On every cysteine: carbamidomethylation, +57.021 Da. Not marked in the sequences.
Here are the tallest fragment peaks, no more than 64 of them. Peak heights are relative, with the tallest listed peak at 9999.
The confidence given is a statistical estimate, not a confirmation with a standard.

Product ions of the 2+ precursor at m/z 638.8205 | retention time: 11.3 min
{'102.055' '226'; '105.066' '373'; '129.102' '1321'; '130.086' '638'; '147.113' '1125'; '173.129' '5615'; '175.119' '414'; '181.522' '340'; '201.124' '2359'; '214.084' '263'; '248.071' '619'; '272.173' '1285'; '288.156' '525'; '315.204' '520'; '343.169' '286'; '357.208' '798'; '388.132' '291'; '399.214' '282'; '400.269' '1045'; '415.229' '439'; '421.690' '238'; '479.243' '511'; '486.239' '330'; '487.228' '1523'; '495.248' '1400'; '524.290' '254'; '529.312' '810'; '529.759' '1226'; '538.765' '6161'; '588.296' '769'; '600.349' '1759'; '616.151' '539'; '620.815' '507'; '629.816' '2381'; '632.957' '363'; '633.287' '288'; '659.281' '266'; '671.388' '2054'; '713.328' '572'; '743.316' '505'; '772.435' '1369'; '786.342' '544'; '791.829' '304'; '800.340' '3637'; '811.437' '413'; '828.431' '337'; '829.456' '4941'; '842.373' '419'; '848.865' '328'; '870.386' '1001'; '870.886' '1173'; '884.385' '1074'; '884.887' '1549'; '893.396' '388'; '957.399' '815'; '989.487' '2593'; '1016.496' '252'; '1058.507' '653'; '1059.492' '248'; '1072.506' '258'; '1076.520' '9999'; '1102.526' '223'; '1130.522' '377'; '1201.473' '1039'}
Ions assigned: 175.119 [y1], 272.173 [y2], 400.269 [y3], 529.312 [y4], 600.349 [y5], 671.388 [y6], 772.435 [y7], 829.456 [y8], 415.229 [y8^2+], 989.487 [y9], 495.248 [y9^2+], 1076.520 [y10], 538.765 [y10^2+], 588.296 [y11^2+], 201.124 [b2], 288.156 [b3], 1102.526 [b11], 811.437 [y8-H2O], 486.239 [y9-H2O^2+], 1058.507 [y10-H2O], 1059.492 [y10-NH3], 529.759 [y10-H2O^2+], 659.281 [b7-H2O], 173.129 [a2], 629.816 [parent-H2O^2+], 248.071 [internal SC], 102.055 [immonium E]
Peptide: TVSCGTAAEKPR - 99%
PTMs: only the fixed ones
Chemical formula: C51H89N17O19S
Calculated monoisotopic mass: 1275.6241 Da
Error: +1.8 ppm
Bonds covered: 11 of 11
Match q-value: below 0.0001
Measured neutral mass: 1275.626 Da
Residues the ladder does not order: none

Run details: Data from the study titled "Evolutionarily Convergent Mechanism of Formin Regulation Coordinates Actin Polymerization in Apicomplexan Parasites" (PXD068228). Sample: Toxoplasma gondii ME49. Recorded for this sample: strain: ME49; extract: in-gel tryptic digest. Protein digestion was performed with trypsin. Recorded on Orbitrap Eclipse.